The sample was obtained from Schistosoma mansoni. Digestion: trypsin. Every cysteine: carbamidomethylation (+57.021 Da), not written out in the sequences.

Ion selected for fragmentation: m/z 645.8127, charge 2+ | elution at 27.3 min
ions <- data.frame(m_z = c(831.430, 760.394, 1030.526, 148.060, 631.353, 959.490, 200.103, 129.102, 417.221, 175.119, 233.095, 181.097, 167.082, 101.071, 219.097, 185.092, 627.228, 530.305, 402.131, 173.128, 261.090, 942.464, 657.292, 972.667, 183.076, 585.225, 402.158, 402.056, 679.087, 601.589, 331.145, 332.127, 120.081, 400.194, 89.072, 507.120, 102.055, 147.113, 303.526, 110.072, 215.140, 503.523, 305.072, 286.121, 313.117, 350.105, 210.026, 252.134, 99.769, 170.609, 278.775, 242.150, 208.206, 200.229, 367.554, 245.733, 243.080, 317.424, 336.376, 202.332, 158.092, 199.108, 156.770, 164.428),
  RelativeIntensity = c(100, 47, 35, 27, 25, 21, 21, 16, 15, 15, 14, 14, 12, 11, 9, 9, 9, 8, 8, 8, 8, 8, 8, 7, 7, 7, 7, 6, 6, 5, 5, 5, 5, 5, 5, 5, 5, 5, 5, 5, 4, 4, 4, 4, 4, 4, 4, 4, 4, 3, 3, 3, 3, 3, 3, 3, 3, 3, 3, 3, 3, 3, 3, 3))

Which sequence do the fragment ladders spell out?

The uncharged mass of the precursor at m/z 645.8127 (2+) is 1289.611 Da.

y series (read from the C-terminus; start 19.018, water plus a proton):
y1 175.119: +156.101 = R
y3 417.221: +242.102 = perhaps N + Q (order unknown)
y4 530.305: +113.084 = L/I
y5 631.353: +101.048 = T
y6 760.394: +129.041 = E
y7 831.430: +71.036 = A
y8 959.490: +128.060 = Q
y9 1030.526: +71.036 = A
From the last y ion to the intact peptide (MH+): 260.09 = perhaps E + M (order unknown)

Reading the b ions from the N-terminus, with a proton (1.007) as the start:
b2 261.090: +260.083 = perhaps E + M (order unknown)
b3 332.127: +71.037 = A

Sequence with mass gaps: {260.083}AQAETL{242.102}R. Any L could be I.

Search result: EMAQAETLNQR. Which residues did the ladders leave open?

260.083: EM, 260.083 by calculation
242.102: NQ, 242.102 by calculation
The peptide's calculated mass is 1289.603 Da.

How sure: 90%
Identified fragments:
m/z 101.071: Imm-Q
m/z 102.055: a1
m/z 158.092: y1-NH3
m/z 175.119: y1
m/z 200.103: int AQ
m/z 215.140: int TL
m/z 233.095: a2
m/z 243.080: b2-H2O
m/z 261.090: b2
m/z 331.145: int MAQ
m/z 332.127: b3
m/z 400.194: y3-NH3
m/z 417.221: y3
m/z 530.305: y4
m/z 631.353: y5
m/z 760.394: y6
m/z 831.430: y7
m/z 942.464: y8-NH3
m/z 959.490: y8
m/z 1030.526: y9